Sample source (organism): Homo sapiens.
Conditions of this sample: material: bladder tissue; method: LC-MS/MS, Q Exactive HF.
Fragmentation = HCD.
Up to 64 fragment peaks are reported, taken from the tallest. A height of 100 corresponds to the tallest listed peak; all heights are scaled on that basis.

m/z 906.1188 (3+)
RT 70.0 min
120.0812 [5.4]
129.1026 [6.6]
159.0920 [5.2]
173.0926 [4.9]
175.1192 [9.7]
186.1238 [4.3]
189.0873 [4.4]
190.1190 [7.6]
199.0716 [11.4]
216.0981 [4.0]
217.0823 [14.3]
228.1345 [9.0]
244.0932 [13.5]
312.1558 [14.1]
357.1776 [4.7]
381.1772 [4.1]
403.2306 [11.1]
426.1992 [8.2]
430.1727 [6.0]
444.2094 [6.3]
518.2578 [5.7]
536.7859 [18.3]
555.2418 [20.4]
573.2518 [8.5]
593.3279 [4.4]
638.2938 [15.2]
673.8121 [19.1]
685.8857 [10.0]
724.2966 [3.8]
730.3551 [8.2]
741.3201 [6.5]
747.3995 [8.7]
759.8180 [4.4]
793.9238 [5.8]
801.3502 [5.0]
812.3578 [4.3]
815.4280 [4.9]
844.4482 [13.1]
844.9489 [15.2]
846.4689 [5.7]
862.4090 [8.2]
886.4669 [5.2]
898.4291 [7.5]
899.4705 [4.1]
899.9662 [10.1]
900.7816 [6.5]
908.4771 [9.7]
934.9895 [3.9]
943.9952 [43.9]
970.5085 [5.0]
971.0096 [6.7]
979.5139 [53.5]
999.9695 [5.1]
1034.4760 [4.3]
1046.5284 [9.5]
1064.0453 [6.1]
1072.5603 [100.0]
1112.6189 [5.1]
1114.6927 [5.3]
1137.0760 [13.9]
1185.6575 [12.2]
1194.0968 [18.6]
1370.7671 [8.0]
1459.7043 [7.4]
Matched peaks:
175.1192 → y1
403.2306 → y3
518.2578 → y4
747.3995 → y6
846.4689 → y7
1072.5603 → y9
536.7859 → y9^2
1185.6575 → y10
593.3279 → y10^2
1370.7671 → y12
685.8857 → y12^2
793.9238 → y14^2
844.4482 → y15^2
908.4771 → y16^2
943.9952 → y17^2
979.5139 → y18^2
1137.0760 → y20^2
1194.0968 → y21^2
217.0823 → b2
444.2094 → b4
573.2518 → b5
899.4705 → y16-H2O^2
899.9662 → y16-NH3^2
934.9895 → y17-H2O^2
970.5085 → y18-H2O^2
971.0096 → y18-NH3^2
1064.0453 → y19-NH3^2
199.0716 → b2-H2O
312.1558 → b3-H2O
426.1992 → b4-H2O
555.2418 → b5-H2O
741.3201 → b6-H2O
812.3578 → b7-H2O
189.0873 → a2
186.1238 → int GK
216.0981 → int NE-CO
228.1345 → int IN
244.0932 → int NE
357.1776 → int INE
430.1727 → int NEW
159.0920 → Imm-W
844.9489 → y15^2+i
Putative peptide: Q(+0.98)SINEWAAQTTDGKLPEVTKDVER, near certain, 99%
PTMs: deamidation on Q1; Intensity explained: 78%; Backbone bonds with an ion: 17 of 23; From protein: Serpin H1 (SERPINH1, P50454); Species: Homo sapiens; Measured neutral mass: 2715.335 Da; Order not fixed by the main ion series: Q1-S2, T11-D12, G13-K14, P16-E17, T19-K20, V22-E23